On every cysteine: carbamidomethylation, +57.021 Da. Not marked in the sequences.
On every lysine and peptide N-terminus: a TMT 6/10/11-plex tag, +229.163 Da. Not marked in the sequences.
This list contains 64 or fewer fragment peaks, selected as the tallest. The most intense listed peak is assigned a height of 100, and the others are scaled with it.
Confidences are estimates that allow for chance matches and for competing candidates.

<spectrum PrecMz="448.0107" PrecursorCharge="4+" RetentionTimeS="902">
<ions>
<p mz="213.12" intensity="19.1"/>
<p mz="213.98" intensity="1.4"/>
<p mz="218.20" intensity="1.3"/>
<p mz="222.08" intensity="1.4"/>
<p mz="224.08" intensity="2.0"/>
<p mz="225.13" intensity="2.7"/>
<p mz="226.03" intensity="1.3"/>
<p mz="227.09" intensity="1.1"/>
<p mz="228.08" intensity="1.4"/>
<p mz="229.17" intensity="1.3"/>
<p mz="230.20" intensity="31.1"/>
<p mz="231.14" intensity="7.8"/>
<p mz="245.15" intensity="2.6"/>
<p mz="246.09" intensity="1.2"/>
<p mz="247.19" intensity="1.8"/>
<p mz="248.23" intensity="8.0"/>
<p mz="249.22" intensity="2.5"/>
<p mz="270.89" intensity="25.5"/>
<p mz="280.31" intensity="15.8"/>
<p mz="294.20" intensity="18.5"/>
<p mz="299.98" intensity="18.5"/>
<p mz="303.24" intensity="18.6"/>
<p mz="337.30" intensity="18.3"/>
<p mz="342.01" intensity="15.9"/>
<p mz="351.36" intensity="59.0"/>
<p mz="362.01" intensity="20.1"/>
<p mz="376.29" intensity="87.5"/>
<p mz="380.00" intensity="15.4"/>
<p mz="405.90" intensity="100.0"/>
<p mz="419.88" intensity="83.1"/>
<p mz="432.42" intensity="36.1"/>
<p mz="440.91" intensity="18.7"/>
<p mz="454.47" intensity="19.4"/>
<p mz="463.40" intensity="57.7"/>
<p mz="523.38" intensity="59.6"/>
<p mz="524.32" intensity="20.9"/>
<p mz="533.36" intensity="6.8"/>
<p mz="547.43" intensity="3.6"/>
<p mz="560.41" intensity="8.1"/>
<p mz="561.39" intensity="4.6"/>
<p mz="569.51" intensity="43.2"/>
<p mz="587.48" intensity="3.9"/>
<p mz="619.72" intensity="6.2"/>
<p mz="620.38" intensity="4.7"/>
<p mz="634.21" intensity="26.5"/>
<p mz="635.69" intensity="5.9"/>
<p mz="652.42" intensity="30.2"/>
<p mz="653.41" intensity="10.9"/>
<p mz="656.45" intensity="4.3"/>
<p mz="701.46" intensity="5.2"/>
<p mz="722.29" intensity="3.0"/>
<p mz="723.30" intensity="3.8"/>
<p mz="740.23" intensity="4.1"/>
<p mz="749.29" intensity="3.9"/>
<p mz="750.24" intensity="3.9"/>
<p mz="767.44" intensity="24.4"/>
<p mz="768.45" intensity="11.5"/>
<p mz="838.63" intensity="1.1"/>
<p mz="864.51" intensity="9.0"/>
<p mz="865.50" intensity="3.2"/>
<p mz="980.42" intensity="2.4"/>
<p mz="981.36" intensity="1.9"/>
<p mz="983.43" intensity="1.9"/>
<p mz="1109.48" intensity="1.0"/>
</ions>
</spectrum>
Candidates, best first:
1. KNHSPDEFK: confident, 99%
PTMs: only the fixed ones
Elemental formula: C72[13C]12H132N17[15N]3O22
Calculated monoisotopic mass: 1788.0139 Da
Share of listed intensity explained: 61%
Backbone bonds with an ion: 8 of 8
Taxon: Mus musculus
Neutral mass: 1788.014 Da
Residues whose order the peaks leave open: none
What each peak is: 294.20 b1(2+) | 351.36 b2(2+) | 376.29 y1 | 380.00 b6(3+) | 419.88 b3(2+) | 432.42 y5(2+) | 454.47 b4-18(2+) | 463.40 b4(2+) | 523.38 y2 | 524.32 y2 isotope | 560.41 b6-18(2+) | 569.51 b6(2+) | 587.48 b1 | 634.21 b7(2+) | 652.42 y3 | 653.41 y3 isotope | 701.46 b2 | 767.44 y4 | 768.45 y4 isotope | 864.51 y5 | 865.50 y5 isotope

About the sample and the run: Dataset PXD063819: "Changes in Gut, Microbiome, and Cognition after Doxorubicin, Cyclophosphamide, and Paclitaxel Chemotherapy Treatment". Organism: Mus musculus. The protein sample was treated with trypsin for digestion. Acquisition instrument: Orbitrap Eclipse. Fragment m/z values are accurate only to about 0.5.